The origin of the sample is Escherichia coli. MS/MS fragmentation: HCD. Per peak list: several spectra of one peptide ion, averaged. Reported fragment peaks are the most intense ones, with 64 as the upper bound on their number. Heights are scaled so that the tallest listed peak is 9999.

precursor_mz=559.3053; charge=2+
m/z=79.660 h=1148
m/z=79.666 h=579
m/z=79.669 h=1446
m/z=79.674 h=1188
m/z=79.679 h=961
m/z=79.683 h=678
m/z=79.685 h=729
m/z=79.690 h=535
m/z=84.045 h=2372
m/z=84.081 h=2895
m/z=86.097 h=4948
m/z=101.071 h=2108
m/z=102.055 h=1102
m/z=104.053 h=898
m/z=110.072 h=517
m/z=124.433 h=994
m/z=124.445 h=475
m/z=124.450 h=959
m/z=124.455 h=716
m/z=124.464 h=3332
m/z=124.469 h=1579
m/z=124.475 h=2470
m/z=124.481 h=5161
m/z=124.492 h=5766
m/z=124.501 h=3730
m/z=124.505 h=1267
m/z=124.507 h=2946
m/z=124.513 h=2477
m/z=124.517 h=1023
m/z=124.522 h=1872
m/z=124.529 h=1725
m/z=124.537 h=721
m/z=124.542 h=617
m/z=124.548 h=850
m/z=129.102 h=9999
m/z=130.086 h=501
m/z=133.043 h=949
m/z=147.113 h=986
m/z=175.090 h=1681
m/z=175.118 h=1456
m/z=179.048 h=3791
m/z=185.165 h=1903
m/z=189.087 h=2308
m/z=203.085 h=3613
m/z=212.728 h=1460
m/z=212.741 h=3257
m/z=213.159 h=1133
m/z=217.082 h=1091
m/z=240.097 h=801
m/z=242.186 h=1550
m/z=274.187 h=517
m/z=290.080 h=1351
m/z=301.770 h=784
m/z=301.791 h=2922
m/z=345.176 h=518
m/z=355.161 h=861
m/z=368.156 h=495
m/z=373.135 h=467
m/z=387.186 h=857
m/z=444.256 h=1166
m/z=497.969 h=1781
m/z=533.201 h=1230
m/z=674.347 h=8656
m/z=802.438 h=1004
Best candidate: MALKPETATR, probability 90%
Mods: none
Molecular formula: C47H84N14O15S
Calculated monoisotopic mass: 1116.5961 Da
Matched intensity: 25%
Cleavages seen: 4 of 9
Source protein: Zinc/cadmium/lead-transporting P-type ATPase (zntA, P37617)
Location: 232-241
Species: Escherichia coli
Residues whose order the peaks leave open: M1-A2, P5-T9
Matched peaks:
84.045 → imm. E-H2O
84.081 → imm. K-NH3
86.097 → imm. L/I
102.055 → imm. E
104.053 → imm. M
175.090 → a2
175.118 → y1
203.085 → b2
444.256 → b4
674.347 → y6
802.438 → y7